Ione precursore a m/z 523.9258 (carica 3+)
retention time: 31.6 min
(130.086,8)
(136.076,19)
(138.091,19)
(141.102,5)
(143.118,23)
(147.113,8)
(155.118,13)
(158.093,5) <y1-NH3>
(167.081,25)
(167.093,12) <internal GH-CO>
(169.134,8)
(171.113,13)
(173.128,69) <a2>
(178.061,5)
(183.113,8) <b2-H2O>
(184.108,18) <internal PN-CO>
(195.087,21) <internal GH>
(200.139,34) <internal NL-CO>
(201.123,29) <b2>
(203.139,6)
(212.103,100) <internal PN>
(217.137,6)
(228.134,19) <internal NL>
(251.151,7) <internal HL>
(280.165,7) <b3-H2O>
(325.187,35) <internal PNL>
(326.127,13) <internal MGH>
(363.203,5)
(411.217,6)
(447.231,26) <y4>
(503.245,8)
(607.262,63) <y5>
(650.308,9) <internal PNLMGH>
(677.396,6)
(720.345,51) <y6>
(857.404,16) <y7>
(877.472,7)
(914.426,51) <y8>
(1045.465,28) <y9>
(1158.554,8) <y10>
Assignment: VTPNLMGHLC[Carbamidomethyl]GNTR
Assignment confidence: 0.99
Modified residues: carbamidomethylation on C10 | Chemical formula: C64H108N22O20S2 | Calculated mass: 1568.7552 Da | Mass error: +0.3 ppm | Share of listed intensity explained: 77% | Backbone bonds with an ion: 8 of 13 | From protein: Extracellular matrix protein 1 (ECM1, F6QYS3) | Position in protein: 439-452 | Taxon: Equus caballus

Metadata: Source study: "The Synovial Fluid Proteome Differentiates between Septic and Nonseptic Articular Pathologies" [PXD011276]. The biological material was derived from Equus caballus. Conditions of this sample: material: synovial fluid; health: healthy; collection: post mortem, abattoir; extract: ProteoMiner low-abundance protein enrichment, on-bead tryptic digest. Proteins were subjected to digestion with trypsin. The measurements were made on Q Exactive.